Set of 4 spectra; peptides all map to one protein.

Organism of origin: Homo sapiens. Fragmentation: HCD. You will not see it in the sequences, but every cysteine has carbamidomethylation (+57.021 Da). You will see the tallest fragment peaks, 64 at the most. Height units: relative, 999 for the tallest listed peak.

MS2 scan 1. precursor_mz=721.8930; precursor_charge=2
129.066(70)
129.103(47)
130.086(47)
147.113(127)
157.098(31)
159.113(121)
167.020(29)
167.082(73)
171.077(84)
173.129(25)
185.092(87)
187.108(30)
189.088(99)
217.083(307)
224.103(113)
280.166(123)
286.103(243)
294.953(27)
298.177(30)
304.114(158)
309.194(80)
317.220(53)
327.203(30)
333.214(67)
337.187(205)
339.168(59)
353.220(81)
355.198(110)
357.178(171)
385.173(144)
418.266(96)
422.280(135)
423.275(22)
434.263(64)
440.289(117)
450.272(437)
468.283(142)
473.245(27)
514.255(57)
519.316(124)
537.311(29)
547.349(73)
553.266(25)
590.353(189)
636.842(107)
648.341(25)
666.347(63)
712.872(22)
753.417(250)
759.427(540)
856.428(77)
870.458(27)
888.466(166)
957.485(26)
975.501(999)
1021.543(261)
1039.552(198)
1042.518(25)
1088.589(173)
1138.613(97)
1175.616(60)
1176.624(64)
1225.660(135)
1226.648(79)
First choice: LGPSISEPDLTSVK (confidence 99%)
Marked peaks:
975.50 y9
759.43 y7
450.27 b5-H2O
217.08 internal SE
337.19 b4-H2O
1088.59 y10
888.47 y8
468.28 b5
147.11 y1
280.17 internal PSI-H2O
159.11 internal SV-CO
440.29 a5
355.20 b4
636.84 y12(2+)
189.09 internal TS
185.09 internal PS
171.08 internal TS-H2O
167.08 internal PS-H2O
547.35 y5
333.21 y3
434.26 y4
1176.62 y11 13C
666.35 b7-H2O
1175.62 y11
514.26 internal PSISE
130.09 y1-NH3
129.10 y1-H2O
157.10 internal PS-CO
298.18 internal PSI
327.20 a4
187.11 internal SV
537.31 b6-H2O
870.46 y8-H2O
957.49 y9-H2O

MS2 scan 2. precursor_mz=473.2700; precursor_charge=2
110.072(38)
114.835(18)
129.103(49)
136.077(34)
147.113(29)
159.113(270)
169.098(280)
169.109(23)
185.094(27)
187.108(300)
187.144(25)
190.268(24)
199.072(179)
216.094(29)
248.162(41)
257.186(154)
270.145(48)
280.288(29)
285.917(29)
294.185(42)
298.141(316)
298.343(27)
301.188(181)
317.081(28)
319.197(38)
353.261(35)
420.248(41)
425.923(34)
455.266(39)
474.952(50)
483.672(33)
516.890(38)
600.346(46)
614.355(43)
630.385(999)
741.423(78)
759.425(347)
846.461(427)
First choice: VSEPLTATK (confidence 90%)
Marked peaks:
630.39 y6
846.46 y8
759.43 y7
298.14 b3-H2O
187.11 b2
169.10 b2-H2O
159.11 a2
301.19 y3-H2O
741.42 y7-H2O
129.10 y1-H2O
248.16 y2
420.25 y4
319.20 y3
147.11 y1

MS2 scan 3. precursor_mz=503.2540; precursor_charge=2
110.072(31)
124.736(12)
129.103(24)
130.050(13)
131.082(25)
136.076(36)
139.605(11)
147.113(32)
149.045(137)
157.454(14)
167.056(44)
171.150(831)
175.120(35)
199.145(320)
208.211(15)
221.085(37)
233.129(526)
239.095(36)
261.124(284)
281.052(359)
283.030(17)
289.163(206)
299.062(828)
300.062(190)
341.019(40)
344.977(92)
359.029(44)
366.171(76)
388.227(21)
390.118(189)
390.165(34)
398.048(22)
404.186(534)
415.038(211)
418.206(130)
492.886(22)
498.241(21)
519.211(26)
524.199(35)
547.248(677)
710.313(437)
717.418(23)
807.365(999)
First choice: VVPYEENR (confidence 99%)
Marked peaks:
807.37 y6
171.15 a2
547.25 y4
404.19 y6(2+)
233.13 internal PY-CO
710.31 y5
199.15 b2
261.12 internal PY
289.16 y2
418.21 y3
136.08 imm Y
175.12 y1
390.17 internal PYE
519.21 internal PYEE

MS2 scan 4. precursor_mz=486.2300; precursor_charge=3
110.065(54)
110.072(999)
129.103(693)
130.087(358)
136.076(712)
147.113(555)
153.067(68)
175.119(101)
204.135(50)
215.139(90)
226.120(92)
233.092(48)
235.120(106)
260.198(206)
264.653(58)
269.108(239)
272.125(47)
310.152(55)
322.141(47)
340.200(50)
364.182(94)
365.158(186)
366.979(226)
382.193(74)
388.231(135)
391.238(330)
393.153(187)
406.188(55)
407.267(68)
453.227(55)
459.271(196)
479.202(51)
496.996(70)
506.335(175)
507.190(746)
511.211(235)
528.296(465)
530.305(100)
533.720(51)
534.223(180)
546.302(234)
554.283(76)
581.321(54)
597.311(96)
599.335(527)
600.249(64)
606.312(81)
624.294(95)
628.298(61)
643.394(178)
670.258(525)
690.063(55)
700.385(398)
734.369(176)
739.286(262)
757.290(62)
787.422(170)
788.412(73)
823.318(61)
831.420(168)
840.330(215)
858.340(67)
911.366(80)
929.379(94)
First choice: (-17.03)-QGSHNYSTAHMLK (confidence 90%)
Marked peaks:
110.07 imm H
507.19 b5
136.08 imm Y
129.10 y1-H2O
147.11 y1
599.34 y5
670.26 b6
528.30 y4
700.39 y6
130.09 y1-NH3
391.24 y3
739.29 b7-H2O
269.11 internal HM
840.33 b8-H2O
260.20 y2
393.15 b4
365.16 a4
787.42 y7
929.38 b9
911.37 b9-H2O
382.19 internal HML
858.34 b8
757.29 b7
264.65 y4(2+)
310.15 internal TAH
453.23 internal AHML
479.20 a5
533.72 b10(2+)

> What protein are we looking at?
Tyrosine-protein phosphatase non-receptor type 14 (PTPN14, Q15678).

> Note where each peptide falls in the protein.
QGSHNYSTAHMLK (548-560), VSEPLTATK (624-632), LGPSISEPDLTSVK (804-817), VVPYEENR (942-949).

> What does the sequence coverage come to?
They cover 4% of the protein, 44 of its 1187 residues.